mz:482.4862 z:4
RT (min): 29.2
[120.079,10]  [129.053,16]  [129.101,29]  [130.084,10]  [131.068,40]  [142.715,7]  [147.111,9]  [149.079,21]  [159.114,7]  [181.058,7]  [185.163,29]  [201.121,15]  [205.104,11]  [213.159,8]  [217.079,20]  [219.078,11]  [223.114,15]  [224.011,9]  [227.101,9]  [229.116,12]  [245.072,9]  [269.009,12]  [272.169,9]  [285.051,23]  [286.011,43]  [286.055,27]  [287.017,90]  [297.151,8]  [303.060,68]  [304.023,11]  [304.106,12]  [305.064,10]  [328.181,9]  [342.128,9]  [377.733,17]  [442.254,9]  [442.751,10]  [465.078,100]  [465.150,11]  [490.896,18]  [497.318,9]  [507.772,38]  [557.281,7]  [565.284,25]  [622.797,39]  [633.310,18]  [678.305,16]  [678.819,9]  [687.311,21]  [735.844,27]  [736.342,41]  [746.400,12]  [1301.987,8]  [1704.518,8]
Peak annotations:
  272.169 y2 +PR
  497.318 y4 +PK
  377.733 y6^2+ +TR
  442.254 y7^2+ +E
  507.772 y8^2+ +M
  565.284 y9^2+ +D
  622.797 y10^2+ +D
  687.311 y11^2+ +E
  735.844 y12^2+ +P
  490.896 y12^3+
  213.159 b2 +VL
  328.181 b3 +D
  678.305 y11-H2O^2+
  185.163 a2
  736.342 y12^2+ 13C
Assignment: VLDEPEDDMETRPKPR [99%]
Mods: none; Share of listed intensity explained: 29%; Cleavages seen: 11 of 15; Precursor neutral mass: 1925.916 Da; Order not fixed by the main ion series: V1-L2, T11-R12, P13-K14, P15-R16

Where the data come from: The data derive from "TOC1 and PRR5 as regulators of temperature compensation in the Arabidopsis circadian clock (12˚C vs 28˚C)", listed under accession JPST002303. Organism: Arabidopsis thaliana. Enzymatic digestion was performed using trypsin. Instrument: Orbitrap Exploris 480, HCD.